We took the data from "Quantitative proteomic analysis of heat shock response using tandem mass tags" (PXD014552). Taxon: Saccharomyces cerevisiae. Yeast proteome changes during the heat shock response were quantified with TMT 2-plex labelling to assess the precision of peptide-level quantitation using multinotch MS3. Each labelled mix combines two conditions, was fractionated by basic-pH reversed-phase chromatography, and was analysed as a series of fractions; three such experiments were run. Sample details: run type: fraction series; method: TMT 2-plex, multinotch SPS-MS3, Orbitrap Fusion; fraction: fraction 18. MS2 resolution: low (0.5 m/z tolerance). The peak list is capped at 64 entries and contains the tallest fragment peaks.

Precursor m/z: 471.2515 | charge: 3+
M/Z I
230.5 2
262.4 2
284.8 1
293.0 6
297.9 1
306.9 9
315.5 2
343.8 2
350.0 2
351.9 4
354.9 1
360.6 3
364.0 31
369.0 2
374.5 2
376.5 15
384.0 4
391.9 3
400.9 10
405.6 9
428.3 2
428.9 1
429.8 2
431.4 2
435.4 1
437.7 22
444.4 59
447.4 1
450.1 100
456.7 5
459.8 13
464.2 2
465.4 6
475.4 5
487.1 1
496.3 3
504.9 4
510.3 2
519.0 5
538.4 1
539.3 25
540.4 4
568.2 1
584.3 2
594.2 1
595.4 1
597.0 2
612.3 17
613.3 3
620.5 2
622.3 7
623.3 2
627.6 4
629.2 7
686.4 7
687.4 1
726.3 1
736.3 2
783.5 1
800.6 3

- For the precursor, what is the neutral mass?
  It comes to 1410.733 Da, via (m/z − 1.00728) × 3.

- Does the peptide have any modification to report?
  Yes, specifically a TMT 6/10/11-plex tag on the N-terminus, oxidation on M6 and a TMT 6/10/11-plex tag on K8.

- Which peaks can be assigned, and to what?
  y2+ 539.3
y3+ 686.4
y3++ 343.8
y4++ 400.9
b3+ 475.4
b4+ 612.3
b4++ 306.9
b5++ 364.0
b6++ 437.7
y2+ M+1 540.4
b4+ M+1 613.3
y3+ M+1 687.4

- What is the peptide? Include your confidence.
  (+229.16)-SGTHNM(+15.99)YK(+229.16)
Match confidence: near certain, 99%

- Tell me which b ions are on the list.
  b3, b4, b5 and b6.

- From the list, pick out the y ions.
  y2, y3 and y4.